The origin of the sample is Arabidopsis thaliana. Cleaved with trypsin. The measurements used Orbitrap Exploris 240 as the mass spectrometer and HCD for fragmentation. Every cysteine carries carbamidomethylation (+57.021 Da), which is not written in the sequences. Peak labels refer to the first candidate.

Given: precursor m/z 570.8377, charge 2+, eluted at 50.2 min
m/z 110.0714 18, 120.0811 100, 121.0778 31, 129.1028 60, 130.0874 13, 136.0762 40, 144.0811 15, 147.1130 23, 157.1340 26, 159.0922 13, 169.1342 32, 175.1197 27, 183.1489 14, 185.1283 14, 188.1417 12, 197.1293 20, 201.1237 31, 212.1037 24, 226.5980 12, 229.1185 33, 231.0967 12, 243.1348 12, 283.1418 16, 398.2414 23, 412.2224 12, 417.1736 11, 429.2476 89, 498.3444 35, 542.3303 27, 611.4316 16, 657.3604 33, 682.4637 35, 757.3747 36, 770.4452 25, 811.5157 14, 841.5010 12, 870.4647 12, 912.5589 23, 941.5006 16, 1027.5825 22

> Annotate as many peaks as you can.
175.12 -> y1; 498.34 -> y4; 611.43 -> y5; 682.46 -> y6; 811.52 -> y7; 912.56 -> y8; 1027.58 -> y9; 229.12 -> b2; 201.12 -> a2

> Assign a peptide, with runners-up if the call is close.
IDTEALPLIR [0.99]
Further peaks fit a co-eluting peptide: VKDGLEDLALDIPNAK (3+), giving 147.11 -> y1; 429.25 -> y4; 542.33 -> y5; 657.36 -> y6; 757.37 -> b7; 770.45 -> y7; 870.46 -> b8; 941.50 -> b9